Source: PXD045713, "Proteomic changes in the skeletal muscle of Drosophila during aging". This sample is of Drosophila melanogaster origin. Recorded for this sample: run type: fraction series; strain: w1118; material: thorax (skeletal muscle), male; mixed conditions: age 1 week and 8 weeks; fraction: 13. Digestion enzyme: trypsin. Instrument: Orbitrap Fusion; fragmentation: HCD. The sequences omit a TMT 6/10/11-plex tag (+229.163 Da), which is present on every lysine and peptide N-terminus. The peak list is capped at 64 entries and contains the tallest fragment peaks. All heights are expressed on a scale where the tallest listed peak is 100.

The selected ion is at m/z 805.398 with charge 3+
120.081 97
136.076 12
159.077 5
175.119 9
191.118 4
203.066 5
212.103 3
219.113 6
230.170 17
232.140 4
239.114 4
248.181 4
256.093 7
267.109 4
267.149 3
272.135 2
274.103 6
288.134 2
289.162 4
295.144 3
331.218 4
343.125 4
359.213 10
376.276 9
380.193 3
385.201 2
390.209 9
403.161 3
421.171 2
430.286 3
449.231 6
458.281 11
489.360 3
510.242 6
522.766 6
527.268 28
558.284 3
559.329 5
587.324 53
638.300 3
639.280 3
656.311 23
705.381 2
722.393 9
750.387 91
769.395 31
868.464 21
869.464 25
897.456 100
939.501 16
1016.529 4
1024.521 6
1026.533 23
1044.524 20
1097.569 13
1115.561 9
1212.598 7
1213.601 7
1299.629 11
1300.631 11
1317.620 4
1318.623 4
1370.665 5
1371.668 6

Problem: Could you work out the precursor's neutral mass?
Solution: Take the m/z, subtract 1.00728, multiply what remains by 3, and you get 2413.172 Da.

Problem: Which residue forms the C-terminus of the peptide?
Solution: That is arginine (R).

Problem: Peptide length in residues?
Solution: It has 19 residues.

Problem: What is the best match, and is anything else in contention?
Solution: EVEYFFASDASAVIEHTNR
Certainty: almost certain, 99%
Could also be: n/a

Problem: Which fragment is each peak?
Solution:
Imm-F: 120.081
Imm-Y: 136.076
int AS: 159.077
y(1): 175.119
int FA-CO: 191.118
int SD: 203.066
int FA: 219.113
intact tag: 230.170
int HT: 239.114
int ASD-H2O: 256.093
int EH: 267.109
int FF-CO: 267.149
y(2)-NH3: 272.135
int ASD: 274.103
y(2): 289.162
int FF: 295.144
a(1): 331.218
b(1): 359.213
int IEH: 380.193
y(6)^2: 385.201
y(3): 390.209
int FASD: 421.171
a(2): 430.286
b(2): 458.281
y(4)-NH3: 510.242
y(4): 527.268
a(3): 559.329
b(3): 587.324
y(5)-H2O: 638.300
y(5)-NH3: 639.280
y(5): 656.311
a(4): 722.393
b(4): 750.387
y(6): 769.395
y(7): 868.464
a(5): 869.464
b(5): 897.456
y(8): 939.501
a(6): 1016.529
y(9): 1026.533
b(6): 1044.524
y(10): 1097.569
b(7): 1115.561
y(11): 1212.598
y(11) isotope: 1213.601
y(12): 1299.629
y(12) isotope: 1300.631
b(9): 1317.620
b(9) isotope: 1318.623
y(13): 1370.665
y(13) isotope: 1371.668

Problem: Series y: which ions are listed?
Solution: y1, y2, y3, y4, y5, y6, y7, y8, y9, y10, y11, y12 and y13.